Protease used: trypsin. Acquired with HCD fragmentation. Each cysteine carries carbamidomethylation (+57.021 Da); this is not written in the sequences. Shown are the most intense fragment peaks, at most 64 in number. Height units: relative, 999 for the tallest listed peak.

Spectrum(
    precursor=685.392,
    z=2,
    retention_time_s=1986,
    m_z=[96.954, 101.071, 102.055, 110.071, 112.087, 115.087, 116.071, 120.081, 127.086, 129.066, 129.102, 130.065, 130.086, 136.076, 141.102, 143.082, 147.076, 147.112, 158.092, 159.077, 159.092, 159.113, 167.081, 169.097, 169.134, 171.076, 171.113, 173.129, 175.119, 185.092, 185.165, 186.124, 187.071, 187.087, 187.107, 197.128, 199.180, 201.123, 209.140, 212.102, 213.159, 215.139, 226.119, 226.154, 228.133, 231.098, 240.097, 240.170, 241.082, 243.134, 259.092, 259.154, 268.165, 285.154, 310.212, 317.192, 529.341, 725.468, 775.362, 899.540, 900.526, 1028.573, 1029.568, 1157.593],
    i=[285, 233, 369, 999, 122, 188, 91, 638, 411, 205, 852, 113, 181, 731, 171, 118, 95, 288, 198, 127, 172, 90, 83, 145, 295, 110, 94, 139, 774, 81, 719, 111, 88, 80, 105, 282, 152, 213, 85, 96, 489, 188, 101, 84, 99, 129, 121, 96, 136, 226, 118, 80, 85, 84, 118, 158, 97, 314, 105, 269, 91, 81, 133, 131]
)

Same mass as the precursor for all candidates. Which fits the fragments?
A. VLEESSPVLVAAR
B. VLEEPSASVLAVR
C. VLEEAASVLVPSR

Answer: A
b and y ions matched: 8 for A, 5 for B and 5 for C.

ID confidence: 0.90
What each peak is:
102.06  Imm-E
112.09  Imm-R-NH3
158.09  y1-NH3
175.12  y1
185.17  a2
213.16  b2
310.21  PVL internal
317.19  y3
529.34  y5
725.47  y7
899.54  y9
1028.57  y10
1157.59  y11